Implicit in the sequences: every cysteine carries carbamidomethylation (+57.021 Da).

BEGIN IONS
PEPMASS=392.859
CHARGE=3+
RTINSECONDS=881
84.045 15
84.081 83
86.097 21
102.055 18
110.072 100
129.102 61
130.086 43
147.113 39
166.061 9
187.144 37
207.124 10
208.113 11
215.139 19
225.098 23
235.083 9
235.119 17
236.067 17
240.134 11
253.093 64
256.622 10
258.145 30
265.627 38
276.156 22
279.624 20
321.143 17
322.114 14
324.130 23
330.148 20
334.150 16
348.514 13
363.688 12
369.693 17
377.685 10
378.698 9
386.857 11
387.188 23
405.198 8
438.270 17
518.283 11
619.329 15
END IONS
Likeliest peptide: DHAPHTLEEK (prob. 0.99)
PTMs: none
Calculated mass: 1175.5571 Da
Matched intensity: 83%
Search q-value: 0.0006
Species: Homo sapiens
Precursor neutral mass: 1175.555 Da
Order not shown by the fragments: D1-H2
Ions assigned: {"147.113": "y1", "276.156": "y2", "405.198": "y3", "518.283": "y4", "619.329": "y5", "378.698": "y6^2", "253.093": "b2", "324.130": "b3", "279.624": "b5^2", "330.148": "b6^2", "129.102": "y1-H2O", "130.086": "y1-NH3", "258.145": "y2-H2O", "369.693": "y6-H2O^2", "235.083": "b2-H2O", "321.143": "b6-H2O^2", "377.685": "b7-H2O^2", "225.098": "a2", "386.857": "prec-H2O^3", "387.188": "prec-NH3^3", "187.144": "int TL-CO", "207.124": "int PH-CO", "215.139": "int TL", "235.119": "int PH", "84.045": "imm(E-H2O)", "84.081": "imm(K-NH3)", "86.097": "imm(L/I)", "102.055": "imm(E)", "110.072": "imm(H)"}

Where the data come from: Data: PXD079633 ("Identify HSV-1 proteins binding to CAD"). Source species: Homo sapiens. Peptides were generated by digestion with trypsin. The measurements used Q Exactive as the mass spectrometer and HCD for fragmentation.